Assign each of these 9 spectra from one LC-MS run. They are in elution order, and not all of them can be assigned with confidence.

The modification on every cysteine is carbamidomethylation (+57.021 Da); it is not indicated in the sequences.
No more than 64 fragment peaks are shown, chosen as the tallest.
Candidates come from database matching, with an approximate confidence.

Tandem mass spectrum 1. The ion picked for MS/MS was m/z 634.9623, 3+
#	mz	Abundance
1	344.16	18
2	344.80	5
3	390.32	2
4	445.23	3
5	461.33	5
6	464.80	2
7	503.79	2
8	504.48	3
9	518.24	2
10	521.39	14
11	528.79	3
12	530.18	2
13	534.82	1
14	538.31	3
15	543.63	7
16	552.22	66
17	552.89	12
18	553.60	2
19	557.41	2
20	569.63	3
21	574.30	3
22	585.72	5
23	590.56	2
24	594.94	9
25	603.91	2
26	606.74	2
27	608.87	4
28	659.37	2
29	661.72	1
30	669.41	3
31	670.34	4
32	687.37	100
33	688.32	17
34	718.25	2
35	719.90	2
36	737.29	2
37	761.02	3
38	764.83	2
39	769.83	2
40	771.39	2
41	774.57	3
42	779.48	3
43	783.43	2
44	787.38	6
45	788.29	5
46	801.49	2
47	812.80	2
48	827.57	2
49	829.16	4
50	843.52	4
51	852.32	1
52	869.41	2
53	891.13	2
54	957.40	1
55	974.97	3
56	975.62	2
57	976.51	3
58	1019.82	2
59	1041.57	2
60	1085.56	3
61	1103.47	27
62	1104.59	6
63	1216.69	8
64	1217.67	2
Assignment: [Formyl]-ATEDEGSEQKIPEATNR (85%)
Chemical formula: C76H123N23O34; Matched intensity: 67%; Protein match: Antithrombin-III (SERPINC1, P01008); Neutral mass: 1901.865 Da
Explained peaks: y4 461.33; y6 687.37; y6²⁺ 344.16; y8²⁺ 464.80; y9²⁺ 528.79; y14²⁺ 787.38; b4 445.23; b5 574.30; b10 1103.47; b10²⁺ 552.22; b11 1216.69; b11²⁺ 608.87; y6-H2O 669.41; y6-NH3 670.34; b10-H2O 1085.56; y6+i 688.32; b10+i 1104.59; b11+i 1217.67

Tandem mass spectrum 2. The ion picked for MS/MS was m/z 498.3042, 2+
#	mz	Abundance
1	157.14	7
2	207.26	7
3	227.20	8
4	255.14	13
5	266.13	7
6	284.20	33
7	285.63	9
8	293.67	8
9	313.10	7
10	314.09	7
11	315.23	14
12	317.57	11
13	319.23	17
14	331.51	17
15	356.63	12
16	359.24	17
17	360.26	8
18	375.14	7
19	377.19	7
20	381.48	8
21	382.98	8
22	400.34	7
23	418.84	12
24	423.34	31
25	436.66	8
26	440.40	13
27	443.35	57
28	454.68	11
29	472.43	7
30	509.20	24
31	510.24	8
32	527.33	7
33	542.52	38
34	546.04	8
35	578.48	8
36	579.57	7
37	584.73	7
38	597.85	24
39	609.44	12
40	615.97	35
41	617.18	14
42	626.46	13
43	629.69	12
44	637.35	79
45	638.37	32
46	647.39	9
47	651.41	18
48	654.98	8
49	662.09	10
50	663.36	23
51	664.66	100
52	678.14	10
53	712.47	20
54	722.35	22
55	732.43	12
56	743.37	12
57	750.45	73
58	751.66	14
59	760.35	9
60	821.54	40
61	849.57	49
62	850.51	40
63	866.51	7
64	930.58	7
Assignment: [Formyl]-VRPQQLVK (70%)
Neutral mass: 994.594 Da
Explained peaks: y3 359.24; y6 712.47; b2 284.20; b4 509.20; b4²⁺ 255.14; b5 637.35; b5²⁺ 319.23; b6 750.45; b7 849.57; b2-H2O 266.13; b6-H2O 732.43; b4+i 510.24; b5+i 638.37

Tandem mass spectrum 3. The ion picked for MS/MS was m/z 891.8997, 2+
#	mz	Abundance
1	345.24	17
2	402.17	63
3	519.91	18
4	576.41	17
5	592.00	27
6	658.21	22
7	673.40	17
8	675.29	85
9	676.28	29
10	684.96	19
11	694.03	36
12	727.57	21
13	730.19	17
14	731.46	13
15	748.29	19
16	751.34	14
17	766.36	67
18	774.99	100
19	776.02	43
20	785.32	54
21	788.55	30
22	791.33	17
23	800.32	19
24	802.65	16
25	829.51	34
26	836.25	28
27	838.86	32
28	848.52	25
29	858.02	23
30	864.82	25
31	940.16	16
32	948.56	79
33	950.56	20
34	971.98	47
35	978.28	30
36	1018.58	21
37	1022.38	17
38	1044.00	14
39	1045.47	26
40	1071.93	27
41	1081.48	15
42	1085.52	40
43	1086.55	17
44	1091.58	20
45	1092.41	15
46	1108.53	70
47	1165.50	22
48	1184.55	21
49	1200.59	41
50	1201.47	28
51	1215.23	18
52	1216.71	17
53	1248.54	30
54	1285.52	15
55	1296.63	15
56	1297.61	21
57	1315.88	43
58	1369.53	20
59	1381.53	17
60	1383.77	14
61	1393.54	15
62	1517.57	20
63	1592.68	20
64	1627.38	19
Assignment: SFYANN[Deamidated]HCIGTDLNR (90%); SFYAN[Deamidated]NHCIGTDLNR (5%)
Chemical formula: C75H111N23O26S; Matched intensity: 44%; Protein match: Carboxypeptidase B2 (CPB2, Q96IY4); Neutral mass: 1781.785 Da
Explained peaks (best match): y3 402.17; y6 675.29; y7 788.55; y8 948.56; y9 1085.52; y10 1200.59; y13²⁺ 774.99; y14²⁺ 848.52; b9 1108.53; b10 1165.50; b12 1381.53; y11-H2O 1296.63; y11-NH3 1297.61; b8-NH3 978.28; b9-NH3 1091.58; b11-H2O 1248.54; y11²⁺ or y6-NH3 658.21; y6+i 676.28; y9+i 1086.55; b9-NH3+i 1092.41; y10+i 1201.47

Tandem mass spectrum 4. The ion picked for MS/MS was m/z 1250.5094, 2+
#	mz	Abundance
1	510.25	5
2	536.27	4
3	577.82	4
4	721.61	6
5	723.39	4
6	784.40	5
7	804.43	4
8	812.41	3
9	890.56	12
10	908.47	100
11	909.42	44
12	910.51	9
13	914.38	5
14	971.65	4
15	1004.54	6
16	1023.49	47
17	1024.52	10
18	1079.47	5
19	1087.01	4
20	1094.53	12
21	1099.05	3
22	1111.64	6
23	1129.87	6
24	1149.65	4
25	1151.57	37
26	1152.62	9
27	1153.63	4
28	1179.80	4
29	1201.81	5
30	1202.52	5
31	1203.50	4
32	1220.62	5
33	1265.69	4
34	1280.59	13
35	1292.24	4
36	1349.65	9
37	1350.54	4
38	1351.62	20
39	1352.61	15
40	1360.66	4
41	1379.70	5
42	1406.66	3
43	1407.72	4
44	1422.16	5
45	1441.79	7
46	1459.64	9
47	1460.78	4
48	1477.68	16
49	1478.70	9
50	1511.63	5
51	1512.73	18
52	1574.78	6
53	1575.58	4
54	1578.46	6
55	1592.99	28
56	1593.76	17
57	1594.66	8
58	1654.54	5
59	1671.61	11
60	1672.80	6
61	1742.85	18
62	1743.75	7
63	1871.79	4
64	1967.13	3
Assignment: EVVSLTEACCAEGADPDCYD[Dehydrated]TR (45%); EVVSLTEACCAEGADPDCYDT[Dehydrated]R (25%); EVVSLTEACCAEGADPD[Dehydrated]CYDTR (15%)
Protein match: Vitamin D-binding protein (GC, P02774); Neutral mass: 2499.004 Da
Explained peaks (best match): y4 536.27; y7 908.47; y8 1023.49; y9 1094.53; y10 1151.57; y11 1280.59; y12 1351.62; y13 1511.63; y14 1671.61; y15 1742.85; y16 1871.79; y19²⁺ 1087.01; b10 1149.65; b11 1220.62; b12 1349.65; b13 1406.66; b14 1477.68; y7-H2O 890.56; b5-H2O 510.25; b9-H2O 971.65; b11-H2O 1202.52; b14-H2O 1459.64; b15-H2O 1574.78; y7+i 909.42; y8+i 1024.52; y10+i 1152.62; b11-H2O+i 1203.50; b12+i 1350.54; y12+i 1352.61; b14-H2O+i 1460.78; b14+i 1478.70; y15+i 1743.75

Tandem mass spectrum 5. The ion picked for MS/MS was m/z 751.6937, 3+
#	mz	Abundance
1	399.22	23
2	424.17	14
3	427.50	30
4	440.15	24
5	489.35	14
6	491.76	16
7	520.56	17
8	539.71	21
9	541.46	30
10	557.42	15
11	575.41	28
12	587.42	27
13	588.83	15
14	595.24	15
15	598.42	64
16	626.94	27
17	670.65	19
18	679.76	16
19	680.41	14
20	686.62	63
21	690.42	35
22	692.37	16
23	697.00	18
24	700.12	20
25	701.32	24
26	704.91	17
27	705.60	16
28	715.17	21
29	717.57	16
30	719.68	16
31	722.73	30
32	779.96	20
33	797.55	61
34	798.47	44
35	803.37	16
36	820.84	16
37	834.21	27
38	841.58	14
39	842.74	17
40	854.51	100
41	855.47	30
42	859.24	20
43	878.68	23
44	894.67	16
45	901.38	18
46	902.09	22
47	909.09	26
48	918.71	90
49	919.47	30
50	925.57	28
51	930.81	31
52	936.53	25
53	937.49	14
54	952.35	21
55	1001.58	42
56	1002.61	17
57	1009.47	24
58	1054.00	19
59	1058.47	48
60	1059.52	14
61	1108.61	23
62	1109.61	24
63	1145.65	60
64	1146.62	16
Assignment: [Formyl]-KPDVSHGEMVSGFGPIYNYK (60%); K[Formyl]PDVSHGEMVSGFGPIYNYK (20%)
Neutral mass: 2252.059 Da
Explained peaks (best match): y3 424.17; y4 587.42; y6 797.55; y7 854.51; y8 1001.58; y9 1058.47; y10 1145.65; b6 692.37; b9 1009.47; b10 1108.61; b11²⁺ 598.42; b12²⁺ 626.94; b16²⁺ 834.21; b19²⁺ 1054.00; y7+i 855.47; y8+i 1002.61; y9+i 1059.52; y10+i 1146.62

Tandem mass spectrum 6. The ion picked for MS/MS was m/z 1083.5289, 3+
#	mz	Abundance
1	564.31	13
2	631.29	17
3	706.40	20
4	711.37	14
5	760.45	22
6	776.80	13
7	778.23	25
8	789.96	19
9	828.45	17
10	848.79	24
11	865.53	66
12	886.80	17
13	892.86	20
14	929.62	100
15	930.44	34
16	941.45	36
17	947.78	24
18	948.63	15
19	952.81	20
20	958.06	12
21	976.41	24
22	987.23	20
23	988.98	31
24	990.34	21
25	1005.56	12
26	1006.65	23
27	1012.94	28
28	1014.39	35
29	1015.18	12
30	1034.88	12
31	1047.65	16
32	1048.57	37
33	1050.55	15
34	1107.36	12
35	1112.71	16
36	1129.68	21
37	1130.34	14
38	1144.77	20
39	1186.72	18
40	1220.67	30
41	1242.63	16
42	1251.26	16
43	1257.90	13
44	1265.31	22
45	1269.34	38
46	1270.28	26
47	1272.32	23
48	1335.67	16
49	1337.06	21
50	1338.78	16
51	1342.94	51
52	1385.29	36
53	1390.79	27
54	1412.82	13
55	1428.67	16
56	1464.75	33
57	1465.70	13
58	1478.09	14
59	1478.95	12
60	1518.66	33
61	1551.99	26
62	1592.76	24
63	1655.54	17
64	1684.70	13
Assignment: VLVDHFGYTKDDKHEQDMVNGIMLSVEK as its M+1 isotope (75%); VLVDHFGYTKDDKHEQ[Deamidated]DMVNGIMLSVEK (10%)
Protein match: Apolipoprotein B-100 (APOB, P04114); Neutral mass: 3247.565 Da (M+1 peak)
Explained peaks (best match): y6 706.40; y9 990.34; y11 1220.67; y12 1335.67; y14 1592.76; y15²⁺ 865.53; y16²⁺ 929.62; y17²⁺ 987.23; y22²⁺ 1269.34; y23²⁺ 1342.94; y24³⁺ 941.45; b5 564.31; b6 711.37; b12 1390.79; b14²⁺ 828.45; b15²⁺ 892.86; b17²⁺ 1014.39; b19²⁺ 1129.68; b20²⁺ 1186.72; b23²⁺ 1337.06; b17-H2O²⁺ 1005.56; b13 or y26²⁺ 1518.66

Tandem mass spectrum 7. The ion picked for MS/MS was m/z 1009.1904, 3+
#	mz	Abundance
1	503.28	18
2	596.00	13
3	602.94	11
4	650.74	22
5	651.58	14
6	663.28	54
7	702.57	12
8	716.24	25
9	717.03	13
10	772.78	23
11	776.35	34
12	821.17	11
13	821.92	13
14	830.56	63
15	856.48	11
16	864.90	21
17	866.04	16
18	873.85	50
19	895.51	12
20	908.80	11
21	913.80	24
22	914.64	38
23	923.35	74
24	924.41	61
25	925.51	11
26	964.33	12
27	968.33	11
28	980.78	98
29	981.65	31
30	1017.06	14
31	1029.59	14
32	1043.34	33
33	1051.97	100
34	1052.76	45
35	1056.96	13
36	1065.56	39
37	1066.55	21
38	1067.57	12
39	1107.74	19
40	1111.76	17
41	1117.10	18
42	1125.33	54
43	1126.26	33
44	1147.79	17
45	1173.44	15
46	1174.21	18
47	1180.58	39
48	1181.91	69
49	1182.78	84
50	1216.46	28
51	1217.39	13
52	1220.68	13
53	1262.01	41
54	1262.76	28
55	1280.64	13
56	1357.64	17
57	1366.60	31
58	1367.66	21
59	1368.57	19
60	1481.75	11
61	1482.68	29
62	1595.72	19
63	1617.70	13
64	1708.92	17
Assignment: unidentified
Neutral mass: 3024.549 Da

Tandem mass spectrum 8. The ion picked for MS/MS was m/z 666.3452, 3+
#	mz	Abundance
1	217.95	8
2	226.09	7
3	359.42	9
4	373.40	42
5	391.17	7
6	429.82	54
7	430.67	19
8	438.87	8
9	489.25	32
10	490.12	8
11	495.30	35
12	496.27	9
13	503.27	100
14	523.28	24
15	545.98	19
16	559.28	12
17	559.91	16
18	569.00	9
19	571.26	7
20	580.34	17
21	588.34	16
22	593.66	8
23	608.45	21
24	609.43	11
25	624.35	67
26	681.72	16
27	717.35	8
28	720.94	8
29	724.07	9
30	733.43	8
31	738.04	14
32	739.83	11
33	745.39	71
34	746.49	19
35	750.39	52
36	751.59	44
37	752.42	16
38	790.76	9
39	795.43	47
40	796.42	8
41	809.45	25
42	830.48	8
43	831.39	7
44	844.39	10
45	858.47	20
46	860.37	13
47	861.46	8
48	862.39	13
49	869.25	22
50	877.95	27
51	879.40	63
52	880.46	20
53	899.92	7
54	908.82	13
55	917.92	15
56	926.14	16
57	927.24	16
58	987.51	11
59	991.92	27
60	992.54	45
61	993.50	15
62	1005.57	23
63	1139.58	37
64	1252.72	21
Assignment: [Formyl]-TIHDLHLFIENIDFNK (80%); T[Formyl]IHDLHLFIENIDFNK (5%)
Protein match: Apolipoprotein B-100 (APOB, P04114); Neutral mass: 1996.014 Da
Explained peaks (best match): y4 523.28; y6 750.39; y7 879.40; y8 992.54; y9 1139.58; y10 1252.72; y13²⁺ 809.45; y14²⁺ 877.95; b4 495.30; b5 608.45; b6 745.39; b6²⁺ 373.40; b7 858.47; b7²⁺ 429.82; b8 1005.57; b8²⁺ 503.27; b9²⁺ 559.91; b10²⁺ 624.35; b11²⁺ 681.72; b12²⁺ 738.04; b13²⁺ 795.43; b15²⁺ 926.14; y3-NH3 391.17; y7-NH3 862.39; b2-NH3 226.09; b8-H2O 987.51; a6 717.35; a7 830.48; b14²⁺ or y14-H2O²⁺ 869.25; b4+i 496.27; b6+i 746.49; y7+i 880.46; y8+i 993.50

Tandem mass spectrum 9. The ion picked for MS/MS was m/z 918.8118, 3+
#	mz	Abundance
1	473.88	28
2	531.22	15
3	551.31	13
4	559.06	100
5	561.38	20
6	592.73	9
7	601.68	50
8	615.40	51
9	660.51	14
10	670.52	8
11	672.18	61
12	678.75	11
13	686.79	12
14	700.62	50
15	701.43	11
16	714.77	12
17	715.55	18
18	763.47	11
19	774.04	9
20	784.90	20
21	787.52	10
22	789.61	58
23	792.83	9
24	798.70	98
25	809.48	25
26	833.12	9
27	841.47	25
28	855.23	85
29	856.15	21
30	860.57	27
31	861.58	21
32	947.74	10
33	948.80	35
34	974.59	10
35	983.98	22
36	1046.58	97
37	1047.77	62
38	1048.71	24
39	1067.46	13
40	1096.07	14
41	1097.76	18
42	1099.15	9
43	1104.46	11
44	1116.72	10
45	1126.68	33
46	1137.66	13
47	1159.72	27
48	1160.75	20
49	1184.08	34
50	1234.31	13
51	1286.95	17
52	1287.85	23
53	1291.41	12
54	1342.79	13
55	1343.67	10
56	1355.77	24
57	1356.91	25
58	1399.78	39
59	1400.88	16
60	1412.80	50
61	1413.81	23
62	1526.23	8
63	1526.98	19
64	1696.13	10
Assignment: ERGPE[Dehydrated]EEHLGILGPVIWAEVGDTIR (25%); E[Dehydrated]RGPEEEHLGILGPVIWAEVGDTIR (25%); ERGPEE[Dehydrated]EHLGILGPVIWAEVGDTIR (15%); ERGPEEE[Dehydrated]HLGILGPVIWAEVGDTIR (15%)
Protein match: Ceruloplasmin (CP, P00450); Neutral mass: 2753.414 Da
Explained peaks (best match): y5 561.38; y6 660.51; y8 860.57; y9 1046.58; y10 1159.72; y12 1355.77; y12²⁺ 678.75; y13 1412.80; y14²⁺ 763.47; y16 1696.13; b5 551.31; b7 809.48; b8²⁺ 473.88; b10 1116.72; b10²⁺ 559.06; b11²⁺ 615.40; b12 1342.79; b12²⁺ 672.18; b13 1399.78; b13²⁺ 700.62; b15²⁺ 798.70; b16²⁺ 855.23; b18²⁺ 983.98; b20²⁺ 1097.76; b22²⁺ 1184.08; b23²⁺ 1234.31; b18-H2O²⁺ 974.59; y9+i 1047.77; y10+i 1160.75; b12+i 1343.67; y12+i 1356.91; b13+i 1400.88; y13+i 1413.81

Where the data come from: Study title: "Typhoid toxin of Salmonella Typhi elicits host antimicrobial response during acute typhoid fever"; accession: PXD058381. The material is from Homo sapiens. Conditions of this sample: material: blood plasma, immunodepleted of 14 abundant proteins. Digestion enzyme: trypsin. The measurements used LTQ Orbitrap Elite as the mass spectrometer and CID for fragmentation. Expect fragment mass errors of up to 0.5 m/z.